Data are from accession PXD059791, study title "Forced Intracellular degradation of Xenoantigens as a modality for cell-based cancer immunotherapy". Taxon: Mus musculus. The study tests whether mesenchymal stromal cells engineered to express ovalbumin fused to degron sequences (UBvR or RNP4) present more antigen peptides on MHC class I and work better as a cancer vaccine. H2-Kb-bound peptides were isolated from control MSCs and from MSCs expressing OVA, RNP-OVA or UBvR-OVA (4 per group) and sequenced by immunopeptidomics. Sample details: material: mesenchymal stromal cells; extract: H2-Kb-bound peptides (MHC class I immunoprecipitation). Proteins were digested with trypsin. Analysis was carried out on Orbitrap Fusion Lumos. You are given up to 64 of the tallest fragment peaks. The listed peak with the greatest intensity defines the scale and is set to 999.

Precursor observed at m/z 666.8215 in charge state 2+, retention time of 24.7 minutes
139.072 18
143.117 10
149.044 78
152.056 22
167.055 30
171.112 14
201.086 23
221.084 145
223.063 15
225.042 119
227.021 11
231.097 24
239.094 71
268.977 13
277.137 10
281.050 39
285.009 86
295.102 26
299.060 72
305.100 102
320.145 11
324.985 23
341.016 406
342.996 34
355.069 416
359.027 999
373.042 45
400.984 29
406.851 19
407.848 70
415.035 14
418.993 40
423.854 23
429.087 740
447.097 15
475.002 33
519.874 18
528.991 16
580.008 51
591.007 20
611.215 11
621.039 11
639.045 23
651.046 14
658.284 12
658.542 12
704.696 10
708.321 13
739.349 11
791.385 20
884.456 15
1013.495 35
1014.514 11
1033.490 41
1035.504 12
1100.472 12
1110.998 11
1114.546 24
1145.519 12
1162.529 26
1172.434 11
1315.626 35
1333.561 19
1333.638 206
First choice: VAENQSRVETEA - fairly high
Chemical formula: C53H89N17O23
Calculated monoisotopic mass: 1331.6317 Da
Error: -2.5 ppm
Taxon: Mus musculus
Observed mass: 1331.628 Da
Termini: one end was not made by the enzyme
Residues the ladder does not order: V1-A2, N4-Q5, S6-V8, E11-A12
Fragment ions: 143.12 a2; 171.11 b2; 201.09 y2-H2O; 320.15 y3; 791.39 y7; 884.46 b8; 1013.50 b9; 1033.49 y9; 1114.55 b10; 1162.53 y10